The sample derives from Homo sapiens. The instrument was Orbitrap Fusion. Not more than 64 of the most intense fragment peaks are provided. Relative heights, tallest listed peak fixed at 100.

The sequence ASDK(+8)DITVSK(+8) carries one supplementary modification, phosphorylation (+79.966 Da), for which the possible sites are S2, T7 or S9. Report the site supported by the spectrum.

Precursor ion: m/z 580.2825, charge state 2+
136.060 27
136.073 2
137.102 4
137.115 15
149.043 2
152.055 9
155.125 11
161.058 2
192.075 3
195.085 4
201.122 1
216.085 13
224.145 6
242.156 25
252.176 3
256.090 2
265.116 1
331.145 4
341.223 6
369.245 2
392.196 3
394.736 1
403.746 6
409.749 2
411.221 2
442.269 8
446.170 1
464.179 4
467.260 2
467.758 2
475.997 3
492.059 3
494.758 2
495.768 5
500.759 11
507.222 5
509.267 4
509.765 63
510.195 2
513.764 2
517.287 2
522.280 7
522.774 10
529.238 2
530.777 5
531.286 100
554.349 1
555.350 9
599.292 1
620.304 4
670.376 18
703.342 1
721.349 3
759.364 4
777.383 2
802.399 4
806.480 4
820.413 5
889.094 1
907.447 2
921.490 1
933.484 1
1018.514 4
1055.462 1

The modification must be on S2, not on T7, to fit y4 at 442.269, y5 at 555.350 and y6 at 670.376. The ions y2 at 242.156, y5 at 555.350 and y6 at 670.376 fit S2 and not S9. The modified residue is S2: AS(ph)DK(+8)DITVSK(+8).

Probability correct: 0.99
Marked peaks: 155.125: y1, 242.156: y2, 341.223: y3, 442.269: y4, 555.350: y5, 670.376: y6, 806.480: y7, 403.746: y7²⁺, 137.115: y1-H2O, 224.145: y2-H2O, 394.736: y7-H2O²⁺, 495.768: y9-H3PO4²⁺, 256.090: b3-H3PO4, 392.196: b4-H3PO4, 507.222: b5-H3PO4, 620.304: b6-H3PO4, 721.349: b7-H3PO4, 820.413: b8-H3PO4, 907.447: b9-H3PO4, 531.286: prec-H3PO4²⁺, 201.122: int TV